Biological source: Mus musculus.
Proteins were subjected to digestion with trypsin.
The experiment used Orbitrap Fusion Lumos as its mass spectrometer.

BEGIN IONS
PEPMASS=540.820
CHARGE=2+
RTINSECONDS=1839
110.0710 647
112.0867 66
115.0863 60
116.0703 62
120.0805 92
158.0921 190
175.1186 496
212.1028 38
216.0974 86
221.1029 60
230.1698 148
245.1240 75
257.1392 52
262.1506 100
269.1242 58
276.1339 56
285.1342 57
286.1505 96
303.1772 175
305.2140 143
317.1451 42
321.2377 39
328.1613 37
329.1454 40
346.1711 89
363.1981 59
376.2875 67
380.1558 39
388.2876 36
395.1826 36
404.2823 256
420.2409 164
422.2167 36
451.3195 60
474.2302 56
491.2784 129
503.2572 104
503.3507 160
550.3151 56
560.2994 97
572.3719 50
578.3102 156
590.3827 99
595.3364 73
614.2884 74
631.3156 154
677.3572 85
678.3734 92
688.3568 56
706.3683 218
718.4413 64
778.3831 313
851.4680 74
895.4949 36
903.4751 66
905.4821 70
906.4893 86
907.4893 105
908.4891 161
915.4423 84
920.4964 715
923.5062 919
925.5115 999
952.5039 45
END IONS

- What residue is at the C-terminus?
  Arginine, R.

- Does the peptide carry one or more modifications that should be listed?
  Yes. Modification list: a TMTpro tag on the N-terminus.

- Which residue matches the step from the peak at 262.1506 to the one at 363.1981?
  Observed 101.0475, residue mass 101.0477, matched to threonine (T).

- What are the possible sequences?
  [TMTpro]-VVSQTSR - 99%

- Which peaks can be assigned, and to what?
  112.0867 immonium R-NH3
158.0921 y1-NH3
175.1186 y1
245.1240 y2-NH3
262.1506 y2
305.2140 whole tag
317.1451 int SQT
346.1711 y3-NH3
363.1981 y3
376.2875 a1
404.2823 b1
474.2302 y4-NH3
503.3507 b2
572.3719 b3-H2O
590.3827 b3
677.3572 y6
718.4413 b4